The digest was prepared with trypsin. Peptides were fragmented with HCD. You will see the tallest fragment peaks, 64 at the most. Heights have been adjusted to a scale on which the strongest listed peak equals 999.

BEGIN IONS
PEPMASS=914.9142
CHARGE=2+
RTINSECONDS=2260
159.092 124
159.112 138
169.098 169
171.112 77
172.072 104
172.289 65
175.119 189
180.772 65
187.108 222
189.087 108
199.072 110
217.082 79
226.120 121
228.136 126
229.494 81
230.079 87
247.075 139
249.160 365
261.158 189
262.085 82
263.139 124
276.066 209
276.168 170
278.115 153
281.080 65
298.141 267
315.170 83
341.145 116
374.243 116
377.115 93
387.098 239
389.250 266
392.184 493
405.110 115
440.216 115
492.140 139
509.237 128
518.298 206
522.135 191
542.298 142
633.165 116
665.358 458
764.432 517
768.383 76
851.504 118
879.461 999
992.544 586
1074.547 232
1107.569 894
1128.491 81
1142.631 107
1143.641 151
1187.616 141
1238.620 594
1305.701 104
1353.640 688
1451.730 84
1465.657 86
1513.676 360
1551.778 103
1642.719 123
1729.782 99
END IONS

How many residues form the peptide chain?
Residues: 15.

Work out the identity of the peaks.
- 175.119: y1+
- 276.168: y2+
- 389.250: y3+
- 518.298: y4+
- 665.358: y5+
- 764.432: y6+
- 879.461: y7+
- 992.544: y8+
- 1107.569: y9+
- 1238.620: y10+
- 1353.640: y11+
- 1513.676: y12+
- 1642.719: y13+
- 187.108: b2+
- 169.098: b2-H2O+
- 298.141: b3-H2O+
- 159.112: a2+
- 189.087: SE-CO internal
- 199.072: SE-H2O internal
- 217.082: SE internal
- 247.075: DM internal
- 276.066: C[+57.0215]D internal
- 377.115: SEC[+57.0215] internal
- 387.098: EC[+57.0215]D-H2O internal
- 405.110: EC[+57.0215]D internal
- 492.140: SEC[+57.0215]D internal
- 522.135: C[+57.0215]DMD internal

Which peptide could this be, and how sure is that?
VSEC[+57.0215]DMDIDVFELTR, confident, 99%

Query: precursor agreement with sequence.
Referenced to the computed m/z of 914.9082, the error is +6.5 ppm.

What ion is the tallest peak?
m/z 879.461 = y7+; the last 7 residues (DVFELTR), charge 1+.

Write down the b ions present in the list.
b2.